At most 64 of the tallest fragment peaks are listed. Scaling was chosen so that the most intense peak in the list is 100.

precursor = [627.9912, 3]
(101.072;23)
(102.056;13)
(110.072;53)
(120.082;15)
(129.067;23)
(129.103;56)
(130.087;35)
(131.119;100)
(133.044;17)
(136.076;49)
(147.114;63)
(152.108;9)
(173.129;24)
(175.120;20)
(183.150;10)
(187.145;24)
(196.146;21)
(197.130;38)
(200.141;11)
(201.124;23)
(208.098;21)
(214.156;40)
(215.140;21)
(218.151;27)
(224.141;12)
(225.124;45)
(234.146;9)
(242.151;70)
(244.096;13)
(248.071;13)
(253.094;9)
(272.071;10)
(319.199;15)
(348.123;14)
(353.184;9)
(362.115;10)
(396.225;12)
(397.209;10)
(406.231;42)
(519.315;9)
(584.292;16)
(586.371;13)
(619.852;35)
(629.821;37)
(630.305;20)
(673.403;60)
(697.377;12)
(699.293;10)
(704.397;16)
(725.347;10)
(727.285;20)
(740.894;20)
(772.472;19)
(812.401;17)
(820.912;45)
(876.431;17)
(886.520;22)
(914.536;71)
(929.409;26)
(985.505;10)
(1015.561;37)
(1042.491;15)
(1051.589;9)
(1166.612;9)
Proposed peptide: LQC(cam)SNLDHPLNAISTAK
Match probability: 0.99
Molecular formula: C79H132N24O27S | Theoretical neutral mass: 1880.9414 Da | Precursor error: +5.5 ppm | Backbone bonds with an ion: 12 of 16 | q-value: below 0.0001 | Protein: Mitochondrial thiamine pyrophosphate carrier 1 (CAALFM_C209510CA, Q59YC3) | Species: Candida albicans | Neutral mass: 1880.952 Da | Order not shown by the fragments: L1-Q2, N5-L6, P9-L10, N11-A12
Annotation: 101.072 (imm(Q)), 110.072 (imm(H)), 129.103 (y(1)-H2O), 130.087 (y(1)-NH3), 133.044 (imm(C(cam))), 147.114 (y(1)), 200.141 (y(2)-H2O), 201.124 (y(2)-NH3), 214.156 (a(2)), 218.151 (y(2)), 224.141 (b(2)-H2O), 225.124 (b(2)-NH3), 242.151 (b(2)), 248.071 (internal C(cam)S), 253.094 (internal DH), 319.199 (y(3)), 362.115 (internal C(cam)SN), 396.225 (internal PLNA), 406.231 (y(4)), 519.315 (y(5)), 697.377 (y(13)++), 704.397 (y(7)), 740.894 (y(14)++), 812.401 (y(15)-NH3++), 820.912 (y(15)++), 876.431 (y(16)-NH3++), 914.536 (y(9)), 1051.589 (y(10)), 1166.612 (y(11))
Another precursor seems to contribute: QLENVSANIIR/2 at m/z 628.85, with 175.120 (y(1)), 586.371 (y(5)), 673.403 (y(6)), 772.472 (y(7)), 886.520 (y(8)), 1015.561 (y(9))

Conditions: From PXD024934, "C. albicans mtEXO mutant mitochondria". The sample is from Candida albicans. Sample details: material: isolated mitochondria; extract: FASP trypsin digest. The digestion used trypsin. Instrument and fragmentation method: LTQ Orbitrap Elite, HCD.